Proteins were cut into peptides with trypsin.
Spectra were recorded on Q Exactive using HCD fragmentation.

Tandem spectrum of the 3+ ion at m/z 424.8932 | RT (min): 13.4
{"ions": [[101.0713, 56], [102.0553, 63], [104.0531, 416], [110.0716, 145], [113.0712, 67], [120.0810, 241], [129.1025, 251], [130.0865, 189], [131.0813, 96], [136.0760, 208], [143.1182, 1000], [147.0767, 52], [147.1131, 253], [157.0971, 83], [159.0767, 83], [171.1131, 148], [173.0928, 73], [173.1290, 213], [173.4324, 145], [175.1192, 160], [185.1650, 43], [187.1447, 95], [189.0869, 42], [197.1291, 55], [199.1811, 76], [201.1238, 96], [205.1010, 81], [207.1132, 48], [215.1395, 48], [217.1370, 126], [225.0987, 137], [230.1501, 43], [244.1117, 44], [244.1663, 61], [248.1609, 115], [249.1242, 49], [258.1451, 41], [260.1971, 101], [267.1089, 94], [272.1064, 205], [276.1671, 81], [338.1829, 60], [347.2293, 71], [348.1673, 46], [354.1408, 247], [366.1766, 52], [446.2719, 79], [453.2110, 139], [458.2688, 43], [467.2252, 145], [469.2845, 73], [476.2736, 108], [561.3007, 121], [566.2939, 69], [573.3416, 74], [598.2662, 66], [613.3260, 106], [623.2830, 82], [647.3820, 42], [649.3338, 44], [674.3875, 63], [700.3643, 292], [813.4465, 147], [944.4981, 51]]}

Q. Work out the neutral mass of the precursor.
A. Applying (m/z − 1.00728) × 3 yields 1271.658 Da.

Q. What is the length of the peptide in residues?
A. A total of 12 residues.

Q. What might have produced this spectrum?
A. AVGTMLSHEVTK (99%)

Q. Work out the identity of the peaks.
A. [(102.06, "immonium E"), (104.05, "immonium M"), (110.07, "immonium H"), (129.10, "y1-H2O"), (130.09, "y1-NH3"), (143.12, "a2"), (147.11, "y1"), (171.11, "b2"), (230.15, "y2-H2O"), (248.16, "y2"), (258.15, "internal VGT"), (338.18, "internal LSH"), (347.23, "y3"), (348.17, "internal HEV-H2O"), (354.14, "internal SHE"), (366.18, "internal HEV"), (453.21, "internal SHEV"), (467.23, "internal LSHE"), (476.27, "y4"), (613.33, "y5"), (700.36, "y6"), (813.45, "y7")]

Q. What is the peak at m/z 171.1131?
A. Assignment for m/z 171.1131: b2, i.e. the first 2 residues (AV), charge 1+.

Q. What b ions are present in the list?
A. b2.

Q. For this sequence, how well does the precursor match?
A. The m/z should be 424.8921 in theory, so the error is +2.7 ppm.